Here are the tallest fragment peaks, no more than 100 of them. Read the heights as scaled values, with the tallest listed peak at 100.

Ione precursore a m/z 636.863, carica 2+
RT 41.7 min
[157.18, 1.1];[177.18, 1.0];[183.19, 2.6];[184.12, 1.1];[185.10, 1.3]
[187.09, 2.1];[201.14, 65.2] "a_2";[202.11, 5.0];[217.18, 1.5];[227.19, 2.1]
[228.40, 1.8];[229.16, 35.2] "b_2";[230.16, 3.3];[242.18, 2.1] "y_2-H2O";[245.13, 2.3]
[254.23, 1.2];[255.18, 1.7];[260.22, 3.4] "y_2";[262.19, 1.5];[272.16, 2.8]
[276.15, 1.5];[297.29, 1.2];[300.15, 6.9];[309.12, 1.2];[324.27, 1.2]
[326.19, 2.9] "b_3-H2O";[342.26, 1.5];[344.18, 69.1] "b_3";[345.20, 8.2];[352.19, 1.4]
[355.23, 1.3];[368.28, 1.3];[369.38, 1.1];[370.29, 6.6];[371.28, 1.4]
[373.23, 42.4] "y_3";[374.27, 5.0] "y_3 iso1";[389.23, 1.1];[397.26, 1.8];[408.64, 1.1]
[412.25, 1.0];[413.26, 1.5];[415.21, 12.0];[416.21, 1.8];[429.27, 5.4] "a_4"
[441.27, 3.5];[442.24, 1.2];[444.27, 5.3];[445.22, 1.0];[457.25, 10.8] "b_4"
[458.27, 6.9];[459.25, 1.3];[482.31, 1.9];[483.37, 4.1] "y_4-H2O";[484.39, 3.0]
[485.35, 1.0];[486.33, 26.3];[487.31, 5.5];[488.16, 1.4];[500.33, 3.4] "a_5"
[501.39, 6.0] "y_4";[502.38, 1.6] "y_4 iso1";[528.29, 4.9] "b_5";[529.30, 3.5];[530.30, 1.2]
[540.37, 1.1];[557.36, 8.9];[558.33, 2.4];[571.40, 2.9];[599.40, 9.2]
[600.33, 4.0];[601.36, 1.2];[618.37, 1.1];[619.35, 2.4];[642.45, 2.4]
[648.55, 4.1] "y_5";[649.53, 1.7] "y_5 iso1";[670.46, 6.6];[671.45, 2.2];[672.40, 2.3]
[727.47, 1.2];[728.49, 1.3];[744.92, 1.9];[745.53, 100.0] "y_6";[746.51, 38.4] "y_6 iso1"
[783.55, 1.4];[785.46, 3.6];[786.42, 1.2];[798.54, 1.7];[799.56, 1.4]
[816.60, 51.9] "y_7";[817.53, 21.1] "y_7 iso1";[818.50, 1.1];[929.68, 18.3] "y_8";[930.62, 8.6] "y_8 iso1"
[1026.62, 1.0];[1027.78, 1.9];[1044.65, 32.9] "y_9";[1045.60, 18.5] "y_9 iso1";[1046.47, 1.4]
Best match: DLDLAPFQIIK, 0.99
Formula: C60H97N13O17
Calculated mass: 1271.7125 Da
Explained intensity: 72%
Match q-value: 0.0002

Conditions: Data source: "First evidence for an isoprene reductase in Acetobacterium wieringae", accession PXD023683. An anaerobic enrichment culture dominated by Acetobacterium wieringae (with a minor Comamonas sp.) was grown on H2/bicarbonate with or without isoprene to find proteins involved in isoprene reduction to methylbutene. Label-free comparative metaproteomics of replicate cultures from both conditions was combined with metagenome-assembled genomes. Recorded for this sample: organism: enrichment culture (Acetobacterium wieringae and Comamonas sp.); material: cells; medium: H2/bicarbonate minimal medium; treatment: no isoprene; time: 10 days. Cleaved with trypsin. The spectra come from Orbitrap Fusion Lumos, and fragmentation was by HCD. Fragment masses are of low resolution, good to about 0.5 m/z.